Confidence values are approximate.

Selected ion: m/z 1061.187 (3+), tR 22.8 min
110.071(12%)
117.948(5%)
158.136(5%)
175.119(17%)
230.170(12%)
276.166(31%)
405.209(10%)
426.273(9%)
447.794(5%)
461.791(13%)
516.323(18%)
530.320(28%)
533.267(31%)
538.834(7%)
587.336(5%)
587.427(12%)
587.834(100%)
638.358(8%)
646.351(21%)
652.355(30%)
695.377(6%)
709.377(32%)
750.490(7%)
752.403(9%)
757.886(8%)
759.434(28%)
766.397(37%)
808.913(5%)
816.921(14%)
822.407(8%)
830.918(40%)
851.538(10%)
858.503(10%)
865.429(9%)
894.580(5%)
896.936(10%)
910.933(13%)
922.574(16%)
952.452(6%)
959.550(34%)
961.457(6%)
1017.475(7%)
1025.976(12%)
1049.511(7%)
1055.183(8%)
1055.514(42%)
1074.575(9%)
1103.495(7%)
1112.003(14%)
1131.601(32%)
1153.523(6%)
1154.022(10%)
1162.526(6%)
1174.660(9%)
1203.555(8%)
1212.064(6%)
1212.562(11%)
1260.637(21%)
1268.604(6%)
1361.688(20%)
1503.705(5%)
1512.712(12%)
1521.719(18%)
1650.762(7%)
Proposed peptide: (tmt)-K(tmt)YTAHDENNEC(cam)TEGDTVLIQETR (prob. 99%)
PTMs: a TMT 6/10/11-plex tag on the N-terminus, a TMT 6/10/11-plex tag on K1 and carbamidomethylation on C11
Monoisotopic mass: 3180.5399 Da
Precursor neutral mass: 3180.539 Da
Residues whose order the peaks leave open: none
Interpreted peaks:
110.071(12%) (imm H)
117.948(5%) (n/a)
158.136(5%) (n/a)
175.119(17%) (y1)
230.170(12%) (intact tag)
276.166(31%) (y2)
405.209(10%) (y3)
426.273(9%) (b3^2)
447.794(5%) (n/a)
461.791(13%) (b4^2)
516.323(18%) (n/a)
530.320(28%) (b5^2)
533.267(31%) (y4)
538.834(7%) (n/a)
587.336(5%) (n/a)
587.427(12%) (b1)
587.834(100%) (b6^2)
638.358(8%) (n/a)
646.351(21%) (y5)
652.355(30%) (b7^2)
695.377(6%) (n/a)
709.377(32%) (b8^2)
750.490(7%) (b2)
752.403(9%) (n/a)
757.886(8%) (b9-NH3^2)
759.434(28%) (y6)
766.397(37%) (b9^2)
808.913(5%) (n/a)
816.921(14%) (n/a)
822.407(8%) (b10-NH3^2)
830.918(40%) (b10^2)
851.538(10%) (b3)
858.503(10%) (y7)
865.429(9%) (n/a)
894.580(5%) (a4)
896.936(10%) (n/a)
910.933(13%) (b11^2)
922.574(16%) (b4)
952.452(6%) (b12-H2O^2)
959.550(34%) (y8)
961.457(6%) (b12^2)
1017.475(7%) (n/a)
1025.976(12%) (b13^2)
1049.511(7%) (n/a)
1055.183(8%) (precursor-H2O^3)
1055.514(42%) (precursor-NH3^3)
1074.575(9%) (y9)
1103.495(7%) (b15-NH3^2)
1112.003(14%) (b15^2)
1131.601(32%) (y10)
1153.523(6%) (b16-H2O^2)
1154.022(10%) (b16-NH3^2)
1162.526(6%) (b16^2)
1174.660(9%) (b6)
1203.555(8%) (b17-NH3^2)
1212.064(6%) (b17^2)
1212.562(11%) (b17^2 isotope)
1260.637(21%) (y11)
1268.604(6%) (b18^2)
1361.688(20%) (y12)
1503.705(5%) (y13-H2O)
1512.712(12%) (n/a)
1521.719(18%) (y13)
1650.762(7%) (y14)

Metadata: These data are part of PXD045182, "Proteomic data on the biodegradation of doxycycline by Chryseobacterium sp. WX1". Sample organism: Chryseobacterium sp. P567. Recorded for this sample: strain: WX1; material: cells; time: 24 h; medium: doxycycline degradation medium. Proteins were subjected to digestion with trypsin. Which instrument and fragmentation? Orbitrap Exploris 480 and HCD.